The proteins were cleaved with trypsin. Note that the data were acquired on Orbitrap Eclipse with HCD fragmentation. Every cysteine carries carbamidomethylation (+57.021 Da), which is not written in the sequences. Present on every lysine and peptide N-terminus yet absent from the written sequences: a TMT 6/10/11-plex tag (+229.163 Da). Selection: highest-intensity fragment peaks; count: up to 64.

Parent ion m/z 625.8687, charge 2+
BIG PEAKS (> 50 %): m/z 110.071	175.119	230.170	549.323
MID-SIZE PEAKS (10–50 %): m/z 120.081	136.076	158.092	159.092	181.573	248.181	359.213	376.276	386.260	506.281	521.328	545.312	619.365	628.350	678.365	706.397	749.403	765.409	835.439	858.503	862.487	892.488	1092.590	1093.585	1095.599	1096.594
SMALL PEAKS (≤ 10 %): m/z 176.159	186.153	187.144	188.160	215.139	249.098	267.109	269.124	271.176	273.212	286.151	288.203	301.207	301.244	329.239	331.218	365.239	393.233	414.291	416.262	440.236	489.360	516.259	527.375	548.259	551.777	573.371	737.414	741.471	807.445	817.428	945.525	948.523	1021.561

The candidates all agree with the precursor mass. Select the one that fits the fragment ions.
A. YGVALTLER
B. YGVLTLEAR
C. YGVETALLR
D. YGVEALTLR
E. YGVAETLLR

The answer is D.

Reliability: 99%
Interpreted peaks:
m/z 136.076: immonium Y
m/z 158.092: y(1)-NH3+
m/z 175.119: y(1)+
m/z 230.170: tag ion
m/z 271.176: y(2)-NH3+
m/z 288.203: y(2)+
m/z 365.239: a(1)+
m/z 393.233: b(1)+
m/z 521.328: a(3)+
m/z 549.323: b(3)+
m/z 573.371: y(5)+
m/z 678.365: b(4)+
m/z 749.403: b(5)+
m/z 858.503: y(8)+
m/z 862.487: b(6)+
m/z 945.525: b(7)-H2O+
Probably mixed in: EFLSELQR (2+), giving y(3)+ 416.262, b(2)+ 506.281, b(3)+ 619.365, b(4)+ 706.397, b(5)+ 835.439, y(7)+ 892.488, b(6)+ 948.523